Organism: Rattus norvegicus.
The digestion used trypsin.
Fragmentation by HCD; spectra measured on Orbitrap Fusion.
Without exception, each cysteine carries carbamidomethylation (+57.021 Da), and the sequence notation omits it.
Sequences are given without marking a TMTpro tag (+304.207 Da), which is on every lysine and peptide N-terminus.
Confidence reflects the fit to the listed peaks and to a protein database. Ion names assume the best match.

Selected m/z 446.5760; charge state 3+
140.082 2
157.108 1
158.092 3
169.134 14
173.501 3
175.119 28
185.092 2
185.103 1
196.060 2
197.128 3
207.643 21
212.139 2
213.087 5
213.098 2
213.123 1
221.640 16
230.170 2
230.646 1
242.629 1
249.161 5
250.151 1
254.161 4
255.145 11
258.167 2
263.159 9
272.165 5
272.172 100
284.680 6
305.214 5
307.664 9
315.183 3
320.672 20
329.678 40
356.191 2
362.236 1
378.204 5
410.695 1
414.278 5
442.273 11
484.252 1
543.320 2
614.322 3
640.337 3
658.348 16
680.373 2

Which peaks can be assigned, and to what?
175.12 y(1)
272.17 y(2)
484.25 y(4)
242.63 y(4)++
680.37 y(6)
442.27 b(1)
221.64 b(1)++
543.32 b(2)
272.17 b(2)++
658.35 b(3)
329.68 b(3)++
378.20 b(4)++
157.11 y(1)-H2O
158.09 y(1)-NH3
254.16 y(2)-H2O
255.15 y(2)-NH3
263.16 b(2)-H2O++
640.34 b(3)-H2O
320.67 b(3)-H2O++
414.28 a(1)
169.13 int. PV-CO
185.09 int. DP-CO
197.13 int. PV
213.09 int. DP
305.21 cleaved tag

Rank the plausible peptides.
HTDPVPDPR [almost certain]

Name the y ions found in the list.
y1, y2, y4 and y6.

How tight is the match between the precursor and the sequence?
The error is +0.1 ppm, given a calculated m/z of 446.5759.

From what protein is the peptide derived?
Sarcoplasmic/endoplasmic reticulum calcium ATPase 1 (Atp2a1, Q64578), residues 190 to 198 (other genes whose proteins hold it: 3).